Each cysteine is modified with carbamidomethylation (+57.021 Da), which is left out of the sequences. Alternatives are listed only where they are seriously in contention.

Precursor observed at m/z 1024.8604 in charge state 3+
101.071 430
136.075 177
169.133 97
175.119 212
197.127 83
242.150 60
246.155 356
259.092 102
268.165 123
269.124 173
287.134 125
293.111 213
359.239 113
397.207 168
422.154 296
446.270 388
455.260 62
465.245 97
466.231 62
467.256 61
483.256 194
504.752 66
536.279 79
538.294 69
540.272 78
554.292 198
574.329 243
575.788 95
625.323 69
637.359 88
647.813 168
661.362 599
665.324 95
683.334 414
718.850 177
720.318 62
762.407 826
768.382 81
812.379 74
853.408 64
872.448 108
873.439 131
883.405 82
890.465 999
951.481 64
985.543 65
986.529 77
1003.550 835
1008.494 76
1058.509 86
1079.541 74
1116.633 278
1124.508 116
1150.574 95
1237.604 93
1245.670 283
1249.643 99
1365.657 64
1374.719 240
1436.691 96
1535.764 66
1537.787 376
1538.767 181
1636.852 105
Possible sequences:
  ASQPVAES[Formyl]TPAGLGAAVYEEILQTSQSIAR (0.40)
  ASQPVAEST[Formyl]PAGLGAAVYEEILQTSQSIAR (0.30)
  something else (0.30)
Observed mass: 3071.559 Da
Peak labels (best match):
101.071 430 imm Q
136.075 177 imm Y
169.133 97 internal-PV-CO
175.119 212 y1
197.127 83 internal-PV
242.150 60 internal-LQ
246.155 356 y2
259.092 102 internal-EE
268.165 123 internal-PVA
269.124 173 b3-H2O
287.134 125 b3
293.111 213 internal-YE
359.239 113 y3
397.207 168 internal-PVAE
422.154 296 internal-YEE
446.270 388 y4
455.260 62 a5
465.245 97 b5-H2O
466.231 62 b5-NH3
467.256 61 internal-PAGLGA
483.256 194 b5
504.752 66 ?
536.279 79 b6-H2O
538.294 69 ?
540.272 78 ?
554.292 198 b6
574.329 243 y5
575.788 95 ?
625.323 69 ?
637.359 88 ?
647.813 168 ?
661.362 599 y6
665.324 95 b7-H2O
683.334 414 b7
718.850 177 ?
720.318 62 ?
762.407 826 y7
768.382 81 ?
812.379 74 ?
853.408 64 ?
872.448 108 y8-H2O
873.439 131 y8-NH3
883.405 82 ?
890.465 999 y8
951.481 64 ?
985.543 65 y9-H2O
986.529 77 y9-NH3
1003.550 835 y9
1008.494 76 ?
1058.509 86 ?
1079.541 74 ?
1116.633 278 y10
1124.508 116 b12
1150.574 95 ?
1237.604 93 b13
1245.670 283 y11
1249.643 99 ?
1365.657 64 b15
1374.719 240 y12
1436.691 96 b16
1535.764 66 b17
1537.787 376 y13
1538.767 181 y13 iso1
1636.852 105 y14

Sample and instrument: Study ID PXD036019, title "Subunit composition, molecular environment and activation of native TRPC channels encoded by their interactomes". Species listed for the study: Mus musculus and Rattus norvegicus. Brain plasma membrane-enriched fractions solubilised in ComplexioLyte CL-47 or CL-91; anti-TRPC antibody affinity purification on Dynabeads; SDS-PAGE, lanes split at 50 kDa, in-gel tryptic digest; nanoLC C18, positive-mode DDA on LTQ Orbitrap XL or Q Exactive HF-X. The enzyme used for digestion was trypsin.